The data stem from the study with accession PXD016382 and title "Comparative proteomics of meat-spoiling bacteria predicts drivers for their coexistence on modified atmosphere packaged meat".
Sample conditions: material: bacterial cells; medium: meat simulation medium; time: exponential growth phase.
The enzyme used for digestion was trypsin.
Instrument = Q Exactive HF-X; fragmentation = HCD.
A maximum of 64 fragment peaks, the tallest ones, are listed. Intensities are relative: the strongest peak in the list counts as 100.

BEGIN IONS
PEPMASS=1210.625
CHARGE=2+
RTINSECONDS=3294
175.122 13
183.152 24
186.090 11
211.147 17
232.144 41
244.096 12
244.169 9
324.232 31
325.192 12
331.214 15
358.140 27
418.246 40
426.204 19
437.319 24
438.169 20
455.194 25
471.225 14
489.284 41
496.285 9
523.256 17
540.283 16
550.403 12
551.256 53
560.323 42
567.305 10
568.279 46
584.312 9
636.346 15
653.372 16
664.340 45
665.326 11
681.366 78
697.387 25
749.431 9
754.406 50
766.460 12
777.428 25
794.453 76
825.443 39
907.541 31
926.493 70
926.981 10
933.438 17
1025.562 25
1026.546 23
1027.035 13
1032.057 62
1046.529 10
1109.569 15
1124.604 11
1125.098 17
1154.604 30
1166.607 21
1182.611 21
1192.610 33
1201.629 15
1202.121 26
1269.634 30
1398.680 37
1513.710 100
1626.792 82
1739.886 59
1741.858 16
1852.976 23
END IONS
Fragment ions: 175.122 is y1, 232.144 is y2, 331.214 is y3, 418.246 is y4, 489.284 is y5, 560.323 is y6, 697.387 is y7, 754.406 is y8, 825.443 is y9, 926.493 is y10, 1025.562 is y11, 1154.604 is y12, 1269.634 is y13, 1398.680 is y14, 1513.710 is y15, 1626.792 is y16, 1739.886 is y17, 1852.976 is y18, 926.981 is y18++, 1032.057 is y20++, 1124.604 is y22++, 244.096 is b3, 358.140 is b4, 455.194 is b5, 568.279 is b6, 681.366 is b7, 794.453 is b8, 907.541 is b9, 438.169 is b5-NH3, 551.256 is b6-NH3, 664.340 is b7-NH3, 777.428 is b8-NH3, 540.283 is a6, 653.372 is a7, 766.460 is a8, 183.152 is internal PI-CO, 186.090 is internal AN, 211.147 is internal PI, 324.232 is internal PIL, 325.192 is internal NPI, 437.319 is internal PILL, 550.403 is internal PILLI, 1125.098 is y22++ 13C
Candidate: GDANPILLIDEDEVTAGHAASVGR
Conf.: 99%
Modifications: none | Formula: C102H166N30O38 | Share of listed intensity explained: 82% | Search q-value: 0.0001 | From protein: Fe-S cluster assembly protein SufD (sufD, A0A1D2LDN5)